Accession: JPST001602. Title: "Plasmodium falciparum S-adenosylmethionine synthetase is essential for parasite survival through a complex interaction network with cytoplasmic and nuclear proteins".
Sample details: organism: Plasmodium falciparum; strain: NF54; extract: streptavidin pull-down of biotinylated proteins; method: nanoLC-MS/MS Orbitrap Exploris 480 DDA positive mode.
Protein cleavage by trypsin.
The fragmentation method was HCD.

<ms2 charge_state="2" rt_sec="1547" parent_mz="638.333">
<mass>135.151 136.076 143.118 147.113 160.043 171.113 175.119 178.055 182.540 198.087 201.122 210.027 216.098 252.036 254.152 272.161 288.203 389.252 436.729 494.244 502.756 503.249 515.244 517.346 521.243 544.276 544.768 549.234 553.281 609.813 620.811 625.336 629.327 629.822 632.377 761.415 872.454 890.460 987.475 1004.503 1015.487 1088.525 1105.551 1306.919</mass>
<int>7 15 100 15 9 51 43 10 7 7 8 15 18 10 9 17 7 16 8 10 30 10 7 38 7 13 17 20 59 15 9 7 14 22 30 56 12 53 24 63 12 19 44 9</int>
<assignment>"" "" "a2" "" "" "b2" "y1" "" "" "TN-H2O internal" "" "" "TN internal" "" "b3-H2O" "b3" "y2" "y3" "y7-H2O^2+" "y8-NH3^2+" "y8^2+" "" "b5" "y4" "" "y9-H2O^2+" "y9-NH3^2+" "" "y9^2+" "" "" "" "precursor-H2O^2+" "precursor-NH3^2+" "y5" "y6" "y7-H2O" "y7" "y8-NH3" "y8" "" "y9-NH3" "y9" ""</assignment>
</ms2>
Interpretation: GLTNEEDKTIR (confident, 99%)
Modifications: none; Calculated mass: 1274.6466 Da; Share of listed intensity explained: 81%; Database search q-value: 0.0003; Precursor neutral mass: 1274.651 Da; Termini: one end was not made by the enzyme; Order not fixed by the main ion series: G1-L2